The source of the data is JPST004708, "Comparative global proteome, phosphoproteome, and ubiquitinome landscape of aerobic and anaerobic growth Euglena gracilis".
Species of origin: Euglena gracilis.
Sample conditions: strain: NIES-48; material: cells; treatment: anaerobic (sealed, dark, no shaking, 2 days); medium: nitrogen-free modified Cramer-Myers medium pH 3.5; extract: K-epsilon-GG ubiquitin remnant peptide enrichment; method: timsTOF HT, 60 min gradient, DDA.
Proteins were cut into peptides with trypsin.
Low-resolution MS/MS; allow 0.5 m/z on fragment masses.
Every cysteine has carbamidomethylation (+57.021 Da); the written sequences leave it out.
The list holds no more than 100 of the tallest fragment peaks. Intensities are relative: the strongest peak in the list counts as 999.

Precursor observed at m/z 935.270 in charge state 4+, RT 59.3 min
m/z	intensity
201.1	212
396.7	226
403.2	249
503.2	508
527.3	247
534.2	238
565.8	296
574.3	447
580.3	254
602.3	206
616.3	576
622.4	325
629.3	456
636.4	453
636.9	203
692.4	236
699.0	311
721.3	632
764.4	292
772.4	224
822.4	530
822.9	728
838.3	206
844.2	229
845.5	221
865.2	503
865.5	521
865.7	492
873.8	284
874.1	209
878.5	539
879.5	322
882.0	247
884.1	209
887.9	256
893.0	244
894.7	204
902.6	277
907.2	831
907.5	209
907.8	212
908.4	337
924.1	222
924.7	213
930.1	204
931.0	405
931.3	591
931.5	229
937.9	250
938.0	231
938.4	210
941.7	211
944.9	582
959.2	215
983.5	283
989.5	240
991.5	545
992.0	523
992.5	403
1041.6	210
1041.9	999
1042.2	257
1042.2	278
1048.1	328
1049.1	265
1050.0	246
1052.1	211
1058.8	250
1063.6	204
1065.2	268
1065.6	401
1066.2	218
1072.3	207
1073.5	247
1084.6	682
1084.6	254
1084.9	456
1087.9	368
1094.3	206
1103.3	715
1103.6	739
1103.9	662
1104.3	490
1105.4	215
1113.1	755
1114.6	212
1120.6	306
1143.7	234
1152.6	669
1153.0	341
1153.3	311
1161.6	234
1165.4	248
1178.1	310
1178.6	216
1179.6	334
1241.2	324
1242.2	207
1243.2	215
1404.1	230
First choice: IGLFGGAGVGKTVLIMELINNIAKAHGGVSVFGGVGER (almost certain, 99%)
Elemental formula: C168H277N47O47S; Bonds covered: 16 of 37; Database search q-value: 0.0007; Source protein: ATP synthase subunit beta, chloroplastic (atpB, P31476); Residues: 157-194; Neutral mass: 3737.051 Da; Order taken from the database: I1-L3, F4-G5, G8-V9, G10-I15, I19-I22, A23-A25, G28-V29, S30-V31, G33-R38
Marked peaks: a4+ 403.2 | b6-H2O+ 527.3 | y6+ 574.3 | b7+ 616.3 | b15++ 692.4 | y7+ 721.3 | y16++ 764.4 | b9+ 772.4 | b17++ 822.4 | b26+++ 873.8 | y9+ 907.2 | precursor-H2O++++ 931.0 | b29+++ 944.9 | y10-NH3+ or y29+++ 989.5 | y20++ 991.5 | y31+++ 1041.9 | y21++ 1048.1 | y11+ 1063.6 | y32+++ 1065.6 | y33+++ 1084.6 | y22++ 1113.1 | y12+ 1120.6 | y35+++ 1152.6 | y23++ 1178.1 | b25++ 1241.2